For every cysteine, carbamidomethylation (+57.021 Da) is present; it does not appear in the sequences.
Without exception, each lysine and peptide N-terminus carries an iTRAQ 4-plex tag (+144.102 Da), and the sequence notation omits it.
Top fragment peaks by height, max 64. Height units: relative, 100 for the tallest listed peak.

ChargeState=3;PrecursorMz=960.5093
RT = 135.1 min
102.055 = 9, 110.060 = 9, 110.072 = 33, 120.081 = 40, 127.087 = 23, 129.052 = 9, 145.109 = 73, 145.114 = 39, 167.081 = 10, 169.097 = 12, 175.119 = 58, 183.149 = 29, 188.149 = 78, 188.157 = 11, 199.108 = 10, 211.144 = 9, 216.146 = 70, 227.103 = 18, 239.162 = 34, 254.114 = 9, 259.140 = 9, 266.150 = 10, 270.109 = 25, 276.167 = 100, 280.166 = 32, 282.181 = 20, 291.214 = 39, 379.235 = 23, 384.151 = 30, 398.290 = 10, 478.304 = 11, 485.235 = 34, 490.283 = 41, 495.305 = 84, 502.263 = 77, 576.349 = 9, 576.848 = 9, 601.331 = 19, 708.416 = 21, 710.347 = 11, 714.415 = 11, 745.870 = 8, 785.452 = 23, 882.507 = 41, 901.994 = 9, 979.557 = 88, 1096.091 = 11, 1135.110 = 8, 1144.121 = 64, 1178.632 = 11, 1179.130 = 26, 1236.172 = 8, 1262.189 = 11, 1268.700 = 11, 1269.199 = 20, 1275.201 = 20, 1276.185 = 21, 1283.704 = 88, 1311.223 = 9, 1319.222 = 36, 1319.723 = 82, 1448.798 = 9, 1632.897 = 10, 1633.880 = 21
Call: APLS(+79.97)PSLNSRPSPISATPPALVPETR
How sure: 98%
PTMs: phosphorylation on S4
Chemical formula: C121[13C]3H208N34[15N]O41P
Calculated mass: 2878.5076 Da
Error: -0.5 ppm
From protein: F-box only protein 42 (Fbxo42, Q6PDJ6)
Interpreted peaks: y1 175.119 | y2 276.167 | y4 502.263 | y5 601.331 | y6 714.415 | y7 785.452 | y8 882.507 | y9 979.557 | y9++ 490.283 | y16 1632.897 | y22++ 1144.121 | b1 216.146 | y2-NH3 259.140 | y4-NH3 485.235 | y22-H2O++ 1135.110 | y23-H3PO4++ 1178.632 | y25-H3PO4++ 1283.704 | b4-H3PO4 495.305 | b17-H3PO4++ 901.994 | a1 188.149 | a3 398.290 | internal PA 169.097 | internal PL-CO 183.149 | internal TP 199.108 | internal PL 211.144 | internal PE 227.103 | internal PPA 266.150 | internal PAL 282.181 | internal PPAL 379.235 | internal PPALV 478.304 | E immonium 102.055 | tag ion 145.109 | y23-H3PO4++ 13C 1179.130

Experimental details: The specimen is from Mus musculus. The study asks how type I interferon (IFN-α) changes protein phosphorylation in the brain. Primary mouse microglia and astrocytes were treated with IFN-α for 0, 5, 15 and 30 min, and cerebella of transgenic GIFN39 mice with brain-targeted IFN-α production were compared with wild-type mice. Conditions were multiplexed with isobaric labels, and peptides were split into phospho-enriched and non-phosphorylated populations with HILIC fractionation. Conditions of this sample: material: primary astrocytes; extract: singly phosphorylated peptides; fraction: 2. Enzyme used for proteolysis: trypsin. Recorded on Q Exactive.